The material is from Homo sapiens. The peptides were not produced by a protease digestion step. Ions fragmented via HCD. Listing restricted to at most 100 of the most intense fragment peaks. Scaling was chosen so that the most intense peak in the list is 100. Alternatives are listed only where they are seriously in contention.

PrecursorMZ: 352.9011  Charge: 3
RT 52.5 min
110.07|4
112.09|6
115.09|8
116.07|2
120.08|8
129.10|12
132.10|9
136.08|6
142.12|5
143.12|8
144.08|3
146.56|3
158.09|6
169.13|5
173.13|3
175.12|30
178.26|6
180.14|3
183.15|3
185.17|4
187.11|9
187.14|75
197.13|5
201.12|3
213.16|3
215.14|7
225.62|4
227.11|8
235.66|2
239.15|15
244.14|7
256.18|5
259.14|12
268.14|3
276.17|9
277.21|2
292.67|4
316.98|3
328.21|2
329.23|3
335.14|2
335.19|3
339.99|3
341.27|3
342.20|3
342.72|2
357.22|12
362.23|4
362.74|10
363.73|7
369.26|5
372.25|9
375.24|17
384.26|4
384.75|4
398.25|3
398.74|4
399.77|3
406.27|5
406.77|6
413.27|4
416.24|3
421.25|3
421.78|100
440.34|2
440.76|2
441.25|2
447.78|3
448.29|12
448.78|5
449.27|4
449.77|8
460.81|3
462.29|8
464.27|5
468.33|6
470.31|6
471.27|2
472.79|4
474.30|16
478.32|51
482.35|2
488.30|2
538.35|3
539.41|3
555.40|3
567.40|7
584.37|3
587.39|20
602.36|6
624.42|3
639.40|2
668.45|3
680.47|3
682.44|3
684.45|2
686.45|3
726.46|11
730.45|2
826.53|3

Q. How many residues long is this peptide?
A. Peptide length = 9 residues.

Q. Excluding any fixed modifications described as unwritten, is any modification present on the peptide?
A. Modifications to report: none.

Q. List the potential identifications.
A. TLVRIVVTR
P(correct): 99%

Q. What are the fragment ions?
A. immonium R-NH3 (112.09), y1-NH3 (158.09), int(VT-CO) (173.13), y1 (175.12), int(LV-CO) (185.17), a2 (187.14), b2-H2O (197.13), int(VT) (201.12), int(LV) (213.16), b2 (215.14), b4^2 (235.66), int(VR) (256.18), y2-NH3 (259.14), y2 (276.17), y3-H2O (357.22), y6-NH3^2 (363.73), int(LVR) (369.26), y6^2 (372.25), y3 (375.24), y7-NH3^2 (413.27), y7^2 (421.78), int(VRIV) (468.33), b4 (470.31), y4 (474.30), y8^2 (478.32), y5 (587.39), y6-NH3 (726.46)

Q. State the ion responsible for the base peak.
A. m/z 421.78 is identified as y7^2, representing the last 7 residues (VRIVVTR), charge 2+.

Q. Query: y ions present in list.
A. y1, y2, y3, y4, y5, y6, y7 and y8.

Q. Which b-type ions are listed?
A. b2 and b4.